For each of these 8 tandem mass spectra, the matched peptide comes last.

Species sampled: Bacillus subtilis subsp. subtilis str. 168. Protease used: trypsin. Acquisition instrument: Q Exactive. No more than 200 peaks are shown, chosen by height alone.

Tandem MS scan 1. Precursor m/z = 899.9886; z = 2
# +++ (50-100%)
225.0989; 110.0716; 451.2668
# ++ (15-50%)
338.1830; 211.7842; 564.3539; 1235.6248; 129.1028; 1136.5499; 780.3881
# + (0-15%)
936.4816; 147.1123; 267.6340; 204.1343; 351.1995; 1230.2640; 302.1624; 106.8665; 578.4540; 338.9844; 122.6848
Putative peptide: HSIIIVAEGVGSGVEFGK (99%)
Protein: ATP-dependent 6-phosphofructokinase (pfkA, O34529); Precursor neutral mass: 1797.963 Da
Peak identities: 110.0716 immonium H | 129.1028 y1-H2O | 147.1123 y1 | 204.1343 y2 | 225.0989 b2 | 338.1830 b3 | 351.1995 y3 | 451.2668 b4 | 564.3539 b5 | 780.3881 y8 | 936.4816 y10 | 1136.5499 y12 | 1235.6248 y13

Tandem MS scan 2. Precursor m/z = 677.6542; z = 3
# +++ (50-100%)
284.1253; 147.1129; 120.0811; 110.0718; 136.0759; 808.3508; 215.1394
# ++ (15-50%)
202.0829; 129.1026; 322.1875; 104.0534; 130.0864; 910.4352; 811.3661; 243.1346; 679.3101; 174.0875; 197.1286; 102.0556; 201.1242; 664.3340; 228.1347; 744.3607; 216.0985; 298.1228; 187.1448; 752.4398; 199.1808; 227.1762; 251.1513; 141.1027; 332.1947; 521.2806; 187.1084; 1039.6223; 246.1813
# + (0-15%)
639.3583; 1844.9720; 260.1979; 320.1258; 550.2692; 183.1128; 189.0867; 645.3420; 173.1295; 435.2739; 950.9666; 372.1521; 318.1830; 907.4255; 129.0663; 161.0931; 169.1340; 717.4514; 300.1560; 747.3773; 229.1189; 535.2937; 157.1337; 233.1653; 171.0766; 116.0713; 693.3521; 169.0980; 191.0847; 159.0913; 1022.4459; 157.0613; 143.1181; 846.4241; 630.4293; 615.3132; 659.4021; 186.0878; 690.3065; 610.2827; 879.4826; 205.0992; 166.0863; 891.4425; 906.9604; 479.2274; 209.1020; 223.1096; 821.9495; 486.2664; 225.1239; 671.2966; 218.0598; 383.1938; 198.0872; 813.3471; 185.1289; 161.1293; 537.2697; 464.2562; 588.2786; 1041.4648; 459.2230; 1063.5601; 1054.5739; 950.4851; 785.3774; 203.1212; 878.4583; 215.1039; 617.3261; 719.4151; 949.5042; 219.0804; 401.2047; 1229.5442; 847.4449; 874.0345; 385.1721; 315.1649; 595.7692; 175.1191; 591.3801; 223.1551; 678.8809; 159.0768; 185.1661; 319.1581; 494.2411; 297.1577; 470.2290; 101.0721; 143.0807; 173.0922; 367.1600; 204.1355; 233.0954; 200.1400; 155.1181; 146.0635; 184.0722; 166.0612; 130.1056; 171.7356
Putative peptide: NSSTIDALSTMVM[+15.9949]EGSMIK (90%)
Protein: Glyceraldehyde-3-phosphate dehydrogenase (gap, A0AAQ3EYH4); Precursor neutral mass: 2029.941 Da
Peak identities: 102.0556 immonium E | 104.0534 immonium M | 129.1026 y1-H2O | 130.0864 y1-NH3 | 130.1056 y1-H2O iso1 | 147.1129 y1 | 174.0875 a2 | 184.0722 b2-H2O | 202.0829 b2 | 260.1979 y2 | 300.1560 internal IDA | 320.1258 internal STM | 372.1521 b4-H2O | 401.2047 internal TIDA | 535.2937 y5 | 664.3340 y6 | 671.2966 b7-H2O | 785.3774 b8-NH3 | 811.3661 y7 | 910.4352 y8 | 1041.4648 y9 | 1229.5442 y11

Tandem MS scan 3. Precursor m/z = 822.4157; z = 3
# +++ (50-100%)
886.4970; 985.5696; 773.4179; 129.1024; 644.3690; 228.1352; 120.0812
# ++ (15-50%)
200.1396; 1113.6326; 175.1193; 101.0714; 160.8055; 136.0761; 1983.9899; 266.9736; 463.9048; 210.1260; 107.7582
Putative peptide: KQQFDYNEDAIQVLEGLEAVR (90%)
Protein: DNA topoisomerase 4 subunit B (parE, Q59192); Precursor neutral mass: 2464.225 Da
Peak identities: 101.0714 immonium Q | 120.0812 b2-H2O++ | 136.0761 immonium Y | 175.1193 y1 | 200.1396 internal QV-CO | 228.1352 internal QV | 644.3690 y6 | 773.4179 y7 | 886.4970 y8 | 985.5696 y9 | 1113.6326 y10

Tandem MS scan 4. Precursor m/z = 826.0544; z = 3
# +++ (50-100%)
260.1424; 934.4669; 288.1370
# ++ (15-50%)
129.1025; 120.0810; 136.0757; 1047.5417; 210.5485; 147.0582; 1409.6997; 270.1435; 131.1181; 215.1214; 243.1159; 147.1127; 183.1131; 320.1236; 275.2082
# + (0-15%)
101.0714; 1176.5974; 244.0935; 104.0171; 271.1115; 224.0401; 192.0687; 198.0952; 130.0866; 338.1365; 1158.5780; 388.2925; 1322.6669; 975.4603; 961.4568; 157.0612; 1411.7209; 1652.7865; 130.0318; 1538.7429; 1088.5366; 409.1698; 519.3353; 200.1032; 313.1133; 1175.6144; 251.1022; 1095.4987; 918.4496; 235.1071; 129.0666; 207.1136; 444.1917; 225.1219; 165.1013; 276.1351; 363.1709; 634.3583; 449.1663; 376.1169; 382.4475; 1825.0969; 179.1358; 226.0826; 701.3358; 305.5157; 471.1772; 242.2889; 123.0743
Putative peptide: LC[+71.0371]SSYAQNESFQLGNEDMLKK (90%)
Protein: NDP-glycosyltransferase YjiC (yjiC, O34539); Precursor neutral mass: 2475.141 Da
Peak identities: 101.0714 immonium Q | 120.0810 immonium F | 129.1025 y1-H2O | 130.0866 y1-NH3 | 136.0757 immonium Y | 147.1127 y1 | 200.1032 internal AQ | 207.1136 internal YA-CO | 226.0826 internal NE-H2O | 235.1071 internal YA | 244.0935 internal NE | 251.1022 internal SY | 260.1424 a2 | 275.2082 y2 | 276.1351 internal FQ | 288.1370 b2 | 320.1236 internal SSY-H2O | 338.1365 internal SSY | 376.1169 internal EDM | 388.2925 y3 | 409.1698 internal SSYA | 444.1917 b4-H2O | 519.3353 y4 | 634.3583 y5 | 701.3358 y18+++ | 934.4669 y8 | 1047.5417 y9 | 1158.5780 y10-NH3 | 1175.6144 y10 | 1322.6669 y11 | 1409.6997 y12 | 1538.7429 y13 | 1652.7865 y14

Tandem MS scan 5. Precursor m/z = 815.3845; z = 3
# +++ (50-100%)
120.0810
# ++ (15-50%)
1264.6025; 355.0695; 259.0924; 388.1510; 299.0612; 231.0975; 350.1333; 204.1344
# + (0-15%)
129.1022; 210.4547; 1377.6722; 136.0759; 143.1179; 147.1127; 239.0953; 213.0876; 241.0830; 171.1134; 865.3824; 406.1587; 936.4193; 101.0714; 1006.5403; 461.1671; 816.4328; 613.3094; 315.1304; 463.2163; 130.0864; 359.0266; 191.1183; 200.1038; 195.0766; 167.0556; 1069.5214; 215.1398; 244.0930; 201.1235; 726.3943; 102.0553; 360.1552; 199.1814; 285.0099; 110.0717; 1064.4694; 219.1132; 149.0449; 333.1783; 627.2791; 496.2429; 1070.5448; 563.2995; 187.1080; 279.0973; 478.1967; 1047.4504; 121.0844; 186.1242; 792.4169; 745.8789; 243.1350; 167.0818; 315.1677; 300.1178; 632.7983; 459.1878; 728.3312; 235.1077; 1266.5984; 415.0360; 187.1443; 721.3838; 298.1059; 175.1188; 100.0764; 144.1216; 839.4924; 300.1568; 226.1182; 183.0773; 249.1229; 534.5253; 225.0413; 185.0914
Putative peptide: EEFAQDYALISLQAHTMYEGK (99%)
Protein: Argininosuccinate synthase (argG, O34347); Precursor neutral mass: 2443.132 Da
Peak identities: 101.0714 immonium Q | 102.0553 a1 | 110.0717 immonium H | 120.0810 immonium F | 121.0844 immonium F iso1 | 129.1022 y1-H2O | 130.0864 y1-NH3 | 136.0759 immonium Y | 147.1127 y1 | 186.1242 y2-H2O | 187.1080 y2-NH3 | 191.1183 internal FA-CO | 200.1038 internal AQ | 201.1235 internal IS | 204.1344 y2 | 219.1132 internal FA | 231.0975 a2 | 235.1077 internal YA | 241.0830 b2-H2O | 244.0930 internal QD | 259.0924 b2 | 279.0973 internal DY | 315.1304 internal AQD | 315.1677 y3-H2O | 333.1783 y3 | 350.1333 internal DYA | 388.1510 b3-H2O | 406.1587 b3 | 459.1878 b4-H2O | 463.2163 internal DYAL | 496.2429 y4 | 627.2791 y5 | 632.7983 y11++ | 728.3312 y6 | 745.8789 y13++ | 865.3824 y7 | 936.4193 y8 | 1047.4504 y9-NH3 | 1064.4694 y9 | 1264.6025 y11 | 1377.6722 y12

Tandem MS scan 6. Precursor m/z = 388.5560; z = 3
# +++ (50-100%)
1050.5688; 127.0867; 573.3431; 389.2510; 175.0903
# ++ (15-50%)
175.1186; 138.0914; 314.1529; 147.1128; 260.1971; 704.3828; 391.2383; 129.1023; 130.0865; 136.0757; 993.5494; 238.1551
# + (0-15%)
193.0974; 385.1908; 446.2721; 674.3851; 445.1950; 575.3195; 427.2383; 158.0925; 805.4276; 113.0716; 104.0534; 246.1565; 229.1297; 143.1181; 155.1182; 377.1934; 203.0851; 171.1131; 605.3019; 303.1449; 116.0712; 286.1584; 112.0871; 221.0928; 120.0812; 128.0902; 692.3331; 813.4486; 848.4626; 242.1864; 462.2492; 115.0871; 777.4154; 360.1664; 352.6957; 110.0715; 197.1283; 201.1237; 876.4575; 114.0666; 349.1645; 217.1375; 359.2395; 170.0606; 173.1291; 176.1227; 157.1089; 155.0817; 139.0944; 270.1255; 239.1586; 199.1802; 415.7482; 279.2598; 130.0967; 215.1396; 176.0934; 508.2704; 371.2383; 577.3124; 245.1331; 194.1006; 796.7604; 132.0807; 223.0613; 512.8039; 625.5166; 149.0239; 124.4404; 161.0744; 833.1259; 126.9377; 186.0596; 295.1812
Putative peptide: LGYRVESLAR (99%)
Protein: Xanthine phosphoribosyltransferase (xpt, P42085); Precursor neutral mass: 1162.646 Da
Peak identities: 112.0871 immonium R-NH3 | 136.0757 immonium Y | 143.1181 a2 | 157.1089 y1-H2O | 158.0925 y1-NH3 | 171.1131 b2 | 175.1186 y1 | 176.1227 y1 iso1 | 229.1297 y2-NH3 | 246.1565 y2 | 295.1812 b5++ | 359.2395 y3 | 377.1934 internal GYR | 415.7482 y7++ | 446.2721 y4 | 575.3195 y5 | 674.3851 y6 | 805.4276 b7 | 813.4486 y7-NH3 | 993.5494 y8 | 1050.5688 y9

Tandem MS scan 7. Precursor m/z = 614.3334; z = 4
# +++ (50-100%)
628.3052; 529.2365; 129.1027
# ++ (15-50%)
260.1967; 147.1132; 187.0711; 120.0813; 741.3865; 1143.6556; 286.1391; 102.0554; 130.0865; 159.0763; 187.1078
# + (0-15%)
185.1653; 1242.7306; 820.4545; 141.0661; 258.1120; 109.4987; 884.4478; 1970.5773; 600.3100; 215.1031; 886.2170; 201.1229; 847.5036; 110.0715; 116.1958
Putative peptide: NREEVLGEADVVLDIKEVADIK (90%)
Protein: Probable N-acetyl-alpha-D-glucosaminyl L-malate deacetylase 2 (bshB2, O31857); Precursor neutral mass: 2453.304 Da
Peak identities: 102.0554 immonium E | 129.1027 y1-H2O | 130.0865 y1-NH3 | 147.1132 y1 | 159.0763 internal GE-CO | 187.0711 internal GE | 187.1078 internal DV-CO | 215.1031 internal DV | 260.1967 y2 | 286.1391 internal ADV | 529.2365 b4 | 600.3100 a5 | 628.3052 b5 | 741.3865 b6 | 1143.6556 y10 | 1242.7306 y11

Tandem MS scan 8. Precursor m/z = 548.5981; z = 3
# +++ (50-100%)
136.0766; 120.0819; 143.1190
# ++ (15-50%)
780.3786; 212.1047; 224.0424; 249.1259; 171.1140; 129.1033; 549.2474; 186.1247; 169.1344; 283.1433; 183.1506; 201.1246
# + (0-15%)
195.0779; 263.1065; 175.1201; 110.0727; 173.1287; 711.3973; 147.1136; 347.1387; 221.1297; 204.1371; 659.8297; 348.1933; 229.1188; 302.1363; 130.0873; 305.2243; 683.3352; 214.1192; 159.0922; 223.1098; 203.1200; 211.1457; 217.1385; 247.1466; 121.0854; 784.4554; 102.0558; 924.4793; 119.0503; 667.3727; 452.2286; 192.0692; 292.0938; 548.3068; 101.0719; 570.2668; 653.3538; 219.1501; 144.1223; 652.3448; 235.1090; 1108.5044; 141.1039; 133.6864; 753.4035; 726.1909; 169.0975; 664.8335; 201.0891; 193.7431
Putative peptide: NPNPLYDFLNHDGK (99%)
Protein: SPbeta prophage-derived uncharacterized protein YopK (yopK, O31927); Precursor neutral mass: 1642.772 Da
Peak identities: 110.0727 immonium H | 120.0819 immonium F | 121.0854 immonium F iso1 | 129.1033 y1-H2O | 130.0873 y1-NH3 | 136.0766 immonium Y | 147.1136 y1 | 186.1247 y2-H2O | 195.0779 b2-NH3 | 204.1371 y2 | 212.1047 b2 | 302.1363 y3-NH3 | 570.2668 y5 | 659.8297 y11++ | 1108.5044 y9